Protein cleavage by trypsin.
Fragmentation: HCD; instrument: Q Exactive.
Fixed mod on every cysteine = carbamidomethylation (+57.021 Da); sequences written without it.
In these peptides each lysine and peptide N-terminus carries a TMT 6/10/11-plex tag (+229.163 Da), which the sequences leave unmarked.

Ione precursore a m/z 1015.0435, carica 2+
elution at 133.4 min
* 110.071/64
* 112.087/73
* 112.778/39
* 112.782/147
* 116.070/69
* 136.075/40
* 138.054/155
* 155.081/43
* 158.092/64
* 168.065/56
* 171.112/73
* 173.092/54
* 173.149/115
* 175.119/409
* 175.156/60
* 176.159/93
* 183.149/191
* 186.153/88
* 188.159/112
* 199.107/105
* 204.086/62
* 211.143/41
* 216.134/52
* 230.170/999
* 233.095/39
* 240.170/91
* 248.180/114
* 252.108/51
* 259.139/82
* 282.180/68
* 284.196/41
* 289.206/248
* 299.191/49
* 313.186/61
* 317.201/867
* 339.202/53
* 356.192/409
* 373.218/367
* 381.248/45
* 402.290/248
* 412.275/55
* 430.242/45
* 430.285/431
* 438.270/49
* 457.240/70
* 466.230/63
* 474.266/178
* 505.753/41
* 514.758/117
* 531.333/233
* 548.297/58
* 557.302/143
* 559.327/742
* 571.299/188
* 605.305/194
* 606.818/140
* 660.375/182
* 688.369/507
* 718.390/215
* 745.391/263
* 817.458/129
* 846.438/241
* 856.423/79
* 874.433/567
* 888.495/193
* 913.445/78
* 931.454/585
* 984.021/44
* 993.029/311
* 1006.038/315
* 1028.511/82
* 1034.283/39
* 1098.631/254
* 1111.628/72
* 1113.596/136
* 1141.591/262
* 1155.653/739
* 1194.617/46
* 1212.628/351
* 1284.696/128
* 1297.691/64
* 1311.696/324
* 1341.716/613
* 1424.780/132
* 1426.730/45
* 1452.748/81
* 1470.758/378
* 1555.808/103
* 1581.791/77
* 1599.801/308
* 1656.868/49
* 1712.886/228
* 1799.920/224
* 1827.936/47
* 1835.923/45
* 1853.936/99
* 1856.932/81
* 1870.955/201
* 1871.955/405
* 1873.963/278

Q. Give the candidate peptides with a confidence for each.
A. {"SLEEGEGPIAVIMTPTR": "99%"}

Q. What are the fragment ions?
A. whole tag = 230.170, b1 = 317.201, b3 = 559.327, y11 = 1155.653, y13 = 1341.716, b7 = 931.454, b6 = 874.433, b4 = 688.369, b2 = 430.285, y1 = 175.119, y3-NH3 = 356.192, y14 = 1470.758, y3 = 373.218, b10 = 1212.628, b11 = 1311.696, precursor-H2O^2+ = 1006.038, y15 = 1599.801, b5 = 745.391, b9 = 1141.591, y10 = 1098.631, a1 = 289.206, a2 = 402.290, a6 = 846.438, a3 = 531.333, y16 = 1712.886, y6 = 718.390, y5 = 605.305, y8 = 888.495, internal-PI-CO = 183.149, a4 = 660.375, y4 = 474.266, a9 = 1113.596, b12 = 1424.780, y7 = 817.458, y12 = 1284.696, internal-TP = 199.107, b13 = 1555.808, y2-NH3 = 259.139, b8 = 1028.511, y14-H2O = 1452.748, b6-H2O = 856.423, b7-H2O = 913.445, y15-H2O = 1581.791, internal-AV = 171.112, immonium R-NH3 = 112.087, y4-NH3 = 457.240, internal-PIA = 282.180, y1-NH3 = 158.092, b2-H2O = 412.275, internal-GPIA = 339.202, b14 = 1656.868, b10-H2O = 1194.617, internal-PIAV = 381.248, internal-GP = 155.081, internal-PI = 211.143, internal-IAV = 284.196, internal-MT = 233.095

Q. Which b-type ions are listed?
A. b1, b2, b3, b4, b5, b6, b7, b8, b9, b10, b11, b12, b13 and b14.

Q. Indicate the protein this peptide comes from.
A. Probable ATP-dependent RNA helicase DDX46 (Ddx46, Q569Z5), residues 439 to 455.

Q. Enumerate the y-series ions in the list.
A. y1, y3, y4, y5, y6, y7, y8, y10, y11, y12, y13, y14, y15 and y16.

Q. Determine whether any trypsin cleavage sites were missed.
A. There are none.